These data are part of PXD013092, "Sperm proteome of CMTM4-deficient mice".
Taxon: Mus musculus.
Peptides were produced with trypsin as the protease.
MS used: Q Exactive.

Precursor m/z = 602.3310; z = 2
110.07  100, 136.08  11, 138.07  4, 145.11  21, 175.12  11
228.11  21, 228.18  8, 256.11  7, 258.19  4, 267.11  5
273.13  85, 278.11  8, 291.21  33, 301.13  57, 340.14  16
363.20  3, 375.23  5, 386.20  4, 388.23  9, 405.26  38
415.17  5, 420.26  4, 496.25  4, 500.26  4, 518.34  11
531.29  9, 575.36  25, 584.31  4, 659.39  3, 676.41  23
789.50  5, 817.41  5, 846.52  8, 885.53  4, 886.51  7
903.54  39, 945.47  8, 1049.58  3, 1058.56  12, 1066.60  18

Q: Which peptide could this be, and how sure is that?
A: HYGGLTGLNK(itraq4) (0.99)

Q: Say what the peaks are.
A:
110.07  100 H immonium, 136.08  11 Y immonium, 138.07  4 unknown, 145.11  21 cleaved tag, 175.12  11 unknown
228.11  21 unknown, 228.18  8 unknown, 256.11  7 unknown, 258.19  4 unknown, 267.11  5 unknown
273.13  85 a2, 278.11  8 internal-YGG, 291.21  33 y1, 301.13  57 b2, 340.14  16 b3-H2O
363.20  3 unknown, 375.23  5 unknown, 386.20  4 internal-TGLN, 388.23  9 y2-NH3, 405.26  38 y2
415.17  5 b4, 420.26  4 unknown, 496.25  4 unknown, 500.26  4 unknown, 518.34  11 y3
531.29  9 unknown, 575.36  25 y4, 584.31  4 unknown, 659.39  3 y5-NH3, 676.41  23 y5
789.50  5 y6, 817.41  5 unknown, 846.52  8 y7, 885.53  4 y8-H2O, 886.51  7 y8-NH3
903.54  39 y8, 945.47  8 unknown, 1049.58  3 y9-NH3, 1058.56  12 unknown, 1066.60  18 y9

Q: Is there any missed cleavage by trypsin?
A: No missed sites.